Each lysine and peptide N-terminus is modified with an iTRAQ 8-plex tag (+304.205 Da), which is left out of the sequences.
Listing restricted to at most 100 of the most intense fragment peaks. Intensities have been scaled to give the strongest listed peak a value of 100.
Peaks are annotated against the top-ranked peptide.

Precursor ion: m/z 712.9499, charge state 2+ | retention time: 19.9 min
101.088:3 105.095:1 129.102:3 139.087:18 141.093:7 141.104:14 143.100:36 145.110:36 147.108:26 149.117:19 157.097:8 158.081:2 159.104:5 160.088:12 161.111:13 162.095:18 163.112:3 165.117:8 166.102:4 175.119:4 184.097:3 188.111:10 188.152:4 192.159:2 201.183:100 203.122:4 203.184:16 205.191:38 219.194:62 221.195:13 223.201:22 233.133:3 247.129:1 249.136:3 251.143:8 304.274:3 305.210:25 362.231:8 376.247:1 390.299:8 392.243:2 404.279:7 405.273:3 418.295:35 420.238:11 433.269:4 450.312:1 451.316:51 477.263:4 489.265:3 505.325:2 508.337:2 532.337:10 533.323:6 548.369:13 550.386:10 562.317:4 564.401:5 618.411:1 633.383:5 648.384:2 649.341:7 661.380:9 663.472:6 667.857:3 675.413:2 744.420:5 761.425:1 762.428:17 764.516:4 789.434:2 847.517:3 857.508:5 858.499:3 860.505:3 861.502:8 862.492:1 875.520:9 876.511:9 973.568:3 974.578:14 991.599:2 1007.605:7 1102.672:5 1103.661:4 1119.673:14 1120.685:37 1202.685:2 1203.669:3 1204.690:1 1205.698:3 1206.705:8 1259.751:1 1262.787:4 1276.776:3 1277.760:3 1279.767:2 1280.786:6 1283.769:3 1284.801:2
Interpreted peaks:
m/z 451.316: y1 +K
m/z 550.386: y2 +V
m/z 663.472: y3 +I
m/z 764.516: y4 +T
m/z 1007.605: y6 +NE
m/z 418.295: b1 +L
m/z 532.337: b2 +N
m/z 661.380: b3 +E
m/z 762.428: b4 +T
m/z 974.578: b6 +IV
m/z 744.420: b4-H2O
m/z 857.508: b5-H2O
m/z 390.299: a1
m/z 633.383: a3
m/z 305.210: whole tag
Top candidate: LNETIVK
Estimated probability: 99%
Modifications: only the fixed ones
Theoretical neutral mass: 1423.8860 Da
Precursor error: -0.5 ppm
Explained intensity: 22%
Cleavages seen: 6 of 6
Protein match: 26S proteasome non-ATPase regulatory subunit 14 (A0A3Q1F0N6)
Protein positions: 240-246
Protein's organism: Acanthochromis polyacanthus
Measured neutral mass: 1423.885 Da

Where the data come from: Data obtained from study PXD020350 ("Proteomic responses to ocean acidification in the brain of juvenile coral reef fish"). Organism of origin: Acanthochromis polyacanthus. Sample conditions: material: whole brain; time: juvenile, 5 weeks old; extract: protein, tryptic peptides, SCX fractionated; mixed channels: control and elevated CO2 (short-term, long-term, inter-generational) for sensitive and tolerant parental phenotypes. Proteins were subjected to digestion with trypsin. Instrument | Q Exactive HF.